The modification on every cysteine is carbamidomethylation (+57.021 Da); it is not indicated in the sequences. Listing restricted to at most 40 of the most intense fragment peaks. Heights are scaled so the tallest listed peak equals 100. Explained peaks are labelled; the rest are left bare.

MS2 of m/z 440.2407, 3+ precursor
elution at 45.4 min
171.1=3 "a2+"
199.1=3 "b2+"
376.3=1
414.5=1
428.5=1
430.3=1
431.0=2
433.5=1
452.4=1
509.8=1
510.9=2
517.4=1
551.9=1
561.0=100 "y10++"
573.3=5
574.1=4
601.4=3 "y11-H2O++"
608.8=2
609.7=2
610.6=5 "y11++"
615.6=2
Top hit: VVSGMENVDKIK
Assignment confidence: 0.90
Monoisotopic mass: 1317.6962 Da
Error: +3.1 ppm
Intensity explained: 79%
Backbone bonds with an ion: 2 of 11
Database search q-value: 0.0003
Precursor neutral mass: 1317.700 Da
Order taken from the database: S3-K12

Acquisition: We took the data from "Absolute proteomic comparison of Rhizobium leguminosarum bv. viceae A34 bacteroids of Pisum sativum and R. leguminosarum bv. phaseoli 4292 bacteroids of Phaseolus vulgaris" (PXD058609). The sample: material: root nodule bacteroids. The sample was digested using trypsin. Acquisition details: instrument LTQ Orbitrap, fragmentation CID. Low-resolution MS/MS; allow 0.5 m/z on fragment masses.